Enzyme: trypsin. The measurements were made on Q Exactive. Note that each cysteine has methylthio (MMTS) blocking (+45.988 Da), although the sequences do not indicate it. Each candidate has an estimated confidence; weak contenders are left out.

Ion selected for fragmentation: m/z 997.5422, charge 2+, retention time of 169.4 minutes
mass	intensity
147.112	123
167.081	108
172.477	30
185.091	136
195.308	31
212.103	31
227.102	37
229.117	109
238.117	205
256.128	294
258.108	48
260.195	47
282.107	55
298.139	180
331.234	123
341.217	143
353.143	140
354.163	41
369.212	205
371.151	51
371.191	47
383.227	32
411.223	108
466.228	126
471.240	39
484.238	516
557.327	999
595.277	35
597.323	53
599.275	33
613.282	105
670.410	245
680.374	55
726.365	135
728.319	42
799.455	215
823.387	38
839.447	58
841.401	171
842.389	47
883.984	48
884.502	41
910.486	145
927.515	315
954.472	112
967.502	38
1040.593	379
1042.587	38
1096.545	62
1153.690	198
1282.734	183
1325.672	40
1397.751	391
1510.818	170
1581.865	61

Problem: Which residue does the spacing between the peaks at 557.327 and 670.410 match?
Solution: The gap is 113.083, which matches leucine or isoleucine (L/I), residue mass 113.084.

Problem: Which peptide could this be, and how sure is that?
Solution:
1) IDPSAIDELLQELPEALK - very strong, 99%

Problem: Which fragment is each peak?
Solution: y(1) = 147.112, int. PS-18 = 167.081, int. PS = 185.091, int. PE = 227.102, b(2) = 229.117, int. PSA-18 = 238.117, int. PSA = 256.128, int. QE = 258.108, y(2) = 260.195, int. PEA = 298.139, y(3) = 331.234, int. PSAI = 369.212, int. LQE = 371.191, int. LPEA = 411.223, b(5)-18 = 466.228, int. IDEL = 471.240, b(5) = 484.238, y(5) = 557.327, b(6) = 597.323, int. PSAIDE = 613.282, y(6) = 670.410, y(7) = 799.455, b(8)-18 = 823.387, b(8) = 841.401, y(8)-17 = 910.486, y(8) = 927.515, b(9) = 954.472, y(9) = 1040.593, y(10) = 1153.690, y(11) = 1282.734, y(12) = 1397.751, y(13) = 1510.818, y(14) = 1581.865

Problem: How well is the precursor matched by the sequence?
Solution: m/z (calc) = 997.5382; error = +4.0 ppm.